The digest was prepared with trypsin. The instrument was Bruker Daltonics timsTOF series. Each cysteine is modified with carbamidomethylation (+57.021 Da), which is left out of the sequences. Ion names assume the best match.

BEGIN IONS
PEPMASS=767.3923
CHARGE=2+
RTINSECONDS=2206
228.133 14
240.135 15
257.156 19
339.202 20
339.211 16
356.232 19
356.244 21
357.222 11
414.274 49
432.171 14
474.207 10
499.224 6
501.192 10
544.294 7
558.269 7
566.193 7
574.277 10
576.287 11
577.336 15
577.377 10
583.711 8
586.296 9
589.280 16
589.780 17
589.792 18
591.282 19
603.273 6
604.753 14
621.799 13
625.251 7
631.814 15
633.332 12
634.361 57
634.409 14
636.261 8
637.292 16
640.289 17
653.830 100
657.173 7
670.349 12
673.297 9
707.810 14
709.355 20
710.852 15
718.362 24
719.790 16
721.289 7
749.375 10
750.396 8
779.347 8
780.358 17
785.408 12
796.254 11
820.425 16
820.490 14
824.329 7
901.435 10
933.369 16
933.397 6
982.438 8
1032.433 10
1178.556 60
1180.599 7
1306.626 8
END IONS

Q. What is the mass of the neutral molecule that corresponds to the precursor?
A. From (m/z − 1.00728) × 2 we get 1532.770 Da.

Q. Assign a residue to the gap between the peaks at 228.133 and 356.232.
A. The interval measures 128.099 and matches lysine (K), residue mass 128.095.

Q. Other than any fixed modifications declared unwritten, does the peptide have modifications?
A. Yes - deamidation on N8.

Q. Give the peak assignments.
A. 414.274 y4, 577.336 y5 +Y, 634.361 y6 +G, 749.375 y7 +N[Deamidated], 820.425 y8 +A, 1178.556 y11 +PTC, 589.780 y11^2, 653.830 y12^2 +K, 228.133 b2 +VQ, 356.232 b3 +K, 785.408 b7, 709.355 y13-NH3^2, 339.202 b3-NH3

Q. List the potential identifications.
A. VQKPTCAN[Deamidated]GYPAVK, probability 0.99

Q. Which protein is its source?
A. Gastric mucin (MUC5AC, O97867, Sus scrofa), residues 249 to 262.